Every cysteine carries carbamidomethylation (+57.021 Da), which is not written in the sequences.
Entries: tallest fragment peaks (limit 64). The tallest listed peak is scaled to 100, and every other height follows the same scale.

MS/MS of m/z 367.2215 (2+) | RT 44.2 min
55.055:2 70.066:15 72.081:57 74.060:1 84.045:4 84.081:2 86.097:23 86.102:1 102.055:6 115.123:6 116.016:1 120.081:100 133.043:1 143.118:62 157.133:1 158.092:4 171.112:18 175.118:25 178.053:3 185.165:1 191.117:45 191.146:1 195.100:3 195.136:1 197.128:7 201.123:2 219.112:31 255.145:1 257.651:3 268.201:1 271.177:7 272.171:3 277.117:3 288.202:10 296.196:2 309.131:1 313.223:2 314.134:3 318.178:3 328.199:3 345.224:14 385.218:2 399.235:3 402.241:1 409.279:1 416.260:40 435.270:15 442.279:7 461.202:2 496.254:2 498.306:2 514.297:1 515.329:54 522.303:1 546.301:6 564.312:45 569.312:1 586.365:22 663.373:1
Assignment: FAVAGLR (almost certain, 99%)
Modifications: none | Chemical formula: C34H56N10O8 | Share of listed intensity explained: 76% | Bond coverage: 6 of 6 | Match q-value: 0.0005 | Protein: Dihydrolipoamide acetyltransferase component of pyruvate dehydrogenase complex (RAM_38890, A0A9R0UCW6) | Protein positions: 227-233 | Organism: Amycolatopsis mediterranei | Precursor neutral mass: 732.428 Da
Peak annotations:
55.055 2 n/a
70.066 15 n/a
72.081 57 imm. V
74.060 1 n/a
84.045 4 n/a
84.081 2 n/a
86.097 23 imm. L/I
86.102 1 n/a
102.055 6 n/a
115.123 6 n/a
116.016 1 n/a
120.081 100 imm. F
133.043 1 n/a
143.118 62 AV-CO internal
157.133 1 n/a
158.092 4 y1-NH3
171.112 18 AV internal
175.118 25 y1
178.053 3 n/a
185.165 1 n/a
191.117 45 a2
191.146 1 n/a
195.100 3 n/a
195.136 1 n/a
197.128 7 n/a
201.123 2 n/a
219.112 31 b2
255.145 1 n/a
257.651 3 n/a
268.201 1 n/a
271.177 7 y2-NH3
272.171 3 n/a
277.117 3 n/a
288.202 10 y2
296.196 2 n/a
309.131 1 n/a
313.223 2 n/a
314.134 3 n/a
318.178 3 b3
328.199 3 y3-NH3
345.224 14 y3
385.218 2 n/a
399.235 3 y4-NH3
402.241 1 n/a
409.279 1 n/a
416.260 40 y4
435.270 15 n/a
442.279 7 n/a
461.202 2 n/a
496.254 2 n/a
498.306 2 y5-NH3
514.297 1 n/a
515.329 54 y5
522.303 1 n/a
546.301 6 n/a
564.312 45 n/a
569.312 1 n/a
586.365 22 y6
663.373 1 n/a

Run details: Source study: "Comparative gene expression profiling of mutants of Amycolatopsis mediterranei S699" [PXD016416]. Sample organism: Amycolatopsis mediterranei S699. The sample: material: cells. Digest: trypsin. The instrument in this experiment was Q Exactive.